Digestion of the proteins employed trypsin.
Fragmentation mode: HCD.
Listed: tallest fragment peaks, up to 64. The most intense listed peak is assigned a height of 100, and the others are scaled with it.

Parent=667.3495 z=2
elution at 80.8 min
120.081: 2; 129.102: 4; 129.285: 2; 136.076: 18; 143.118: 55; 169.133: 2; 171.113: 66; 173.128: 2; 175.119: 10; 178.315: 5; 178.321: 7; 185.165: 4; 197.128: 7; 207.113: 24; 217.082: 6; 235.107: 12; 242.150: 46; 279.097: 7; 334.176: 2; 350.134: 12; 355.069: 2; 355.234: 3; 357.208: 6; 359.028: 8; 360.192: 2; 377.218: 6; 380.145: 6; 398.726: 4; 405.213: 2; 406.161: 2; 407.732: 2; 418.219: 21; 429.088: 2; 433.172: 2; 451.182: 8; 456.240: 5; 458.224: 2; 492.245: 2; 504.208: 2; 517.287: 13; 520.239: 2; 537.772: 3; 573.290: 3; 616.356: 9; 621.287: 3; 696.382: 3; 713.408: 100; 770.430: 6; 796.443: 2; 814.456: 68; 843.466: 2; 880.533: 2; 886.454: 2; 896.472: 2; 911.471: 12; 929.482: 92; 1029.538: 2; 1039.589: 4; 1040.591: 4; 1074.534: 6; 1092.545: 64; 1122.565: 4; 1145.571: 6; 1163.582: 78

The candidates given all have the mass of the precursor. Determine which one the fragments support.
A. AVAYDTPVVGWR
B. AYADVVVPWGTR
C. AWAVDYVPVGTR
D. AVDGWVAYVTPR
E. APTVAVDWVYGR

Candidate A: AVAYDTPVVGWR.

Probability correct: 99%
Fragment annotation:
y1: 175.119
y3: 418.219
y4: 517.287
y5: 616.356
y6: 713.408
y6^2: 357.208
y7: 814.456
y7^2: 407.732
y8: 929.482
y9: 1092.545
y10: 1163.582
b2: 171.113
b3: 242.150
b4: 405.213
b5: 520.239
b6: 621.287
y6-17: 696.382
y7-18: 796.443
y7-18^2: 398.726
y8-18: 911.471
y8-18^2: 456.240
y9-18: 1074.534
y9-18^2: 537.772
y10-18: 1145.571
y10-18^2: 573.290
a2: 143.118
a4: 377.218
a5: 492.245
int. PV-28: 169.133
int. PV: 197.128
int. AY-28: 207.113
int. DT: 217.082
int. AY: 235.107
int. YD: 279.097
int. VAY: 334.176
int. AYD: 350.134
int. YDT: 380.145
int. AYDT: 451.182
immonium Y: 136.076